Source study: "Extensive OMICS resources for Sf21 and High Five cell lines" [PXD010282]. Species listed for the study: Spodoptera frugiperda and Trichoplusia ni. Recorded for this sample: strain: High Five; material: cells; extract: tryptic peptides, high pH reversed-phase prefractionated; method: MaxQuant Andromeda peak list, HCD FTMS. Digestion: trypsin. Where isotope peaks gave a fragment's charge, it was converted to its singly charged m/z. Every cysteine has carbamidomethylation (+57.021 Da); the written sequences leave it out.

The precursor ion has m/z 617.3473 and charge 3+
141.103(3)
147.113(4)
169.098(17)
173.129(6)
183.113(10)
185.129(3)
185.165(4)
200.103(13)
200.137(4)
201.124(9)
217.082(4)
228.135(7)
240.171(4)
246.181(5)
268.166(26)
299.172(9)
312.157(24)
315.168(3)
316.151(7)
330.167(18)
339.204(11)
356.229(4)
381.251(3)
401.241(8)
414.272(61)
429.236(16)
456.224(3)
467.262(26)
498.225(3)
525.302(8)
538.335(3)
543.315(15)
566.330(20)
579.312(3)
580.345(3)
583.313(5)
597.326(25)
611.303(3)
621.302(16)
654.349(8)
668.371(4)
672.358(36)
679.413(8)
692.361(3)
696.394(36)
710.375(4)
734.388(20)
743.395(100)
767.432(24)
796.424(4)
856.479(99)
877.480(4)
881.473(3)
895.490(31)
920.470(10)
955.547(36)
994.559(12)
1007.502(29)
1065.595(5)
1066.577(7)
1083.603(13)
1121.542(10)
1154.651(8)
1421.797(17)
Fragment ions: 147.113 -> y1, 246.181 -> y2, 414.272 -> y4, 543.315 -> y5, 672.358 -> y6, 743.395 -> y7, 856.479 -> y8, 955.547 -> y9, 1083.603 -> y10, 1154.651 -> y11, 1421.797 -> y14, 201.124 -> b2, 330.167 -> b3, 429.236 -> b4, 597.326 -> b6, 696.394 -> b7, 767.432 -> b8, 895.490 -> b9, 994.559 -> b10, 525.302 -> y5-H2O, 654.349 -> y6-H2O, 1065.595 -> y10-H2O, 1066.577 -> y10-NH3, 183.113 -> b2-H2O, 312.157 -> b3-H2O, 579.312 -> b6-H2O, 877.480 -> b9-H2O, 173.129 -> a2, 401.241 -> a4, 141.103 -> PA-CO internal, 169.098 -> PA internal, 185.129 -> IA internal, 200.103 -> AQ internal, 217.082 -> SE internal, 228.135 -> QV internal, 268.166 -> VPA internal, 299.172 -> VAQ internal, 316.151 -> SEV internal, 339.204 -> PAVA internal, 467.262 -> PAVAQ internal, 566.330 -> PAVAQV internal
Assignment: ISEVPAVAQVIAEEPAVK
Probability correct: 99%
Elemental formula: C83H140N20O27
Calculated monoisotopic mass: 1849.0197 Da
Precursor error: +0.2 ppm
Share of listed intensity explained: 84%
Backbone bonds with an ion: 14 of 17
Source protein: Aminoacyl tRNA synthase complex-interacting multifunctional protein 1 (LOC113497977, A0A7E5VZ77)
Protein positions: 86-103
Organism: Trichoplusia ni
Precursor neutral mass: 1849.020 Da
Order not fixed by the main ion series: I1-S2, P5-A6, P15-A16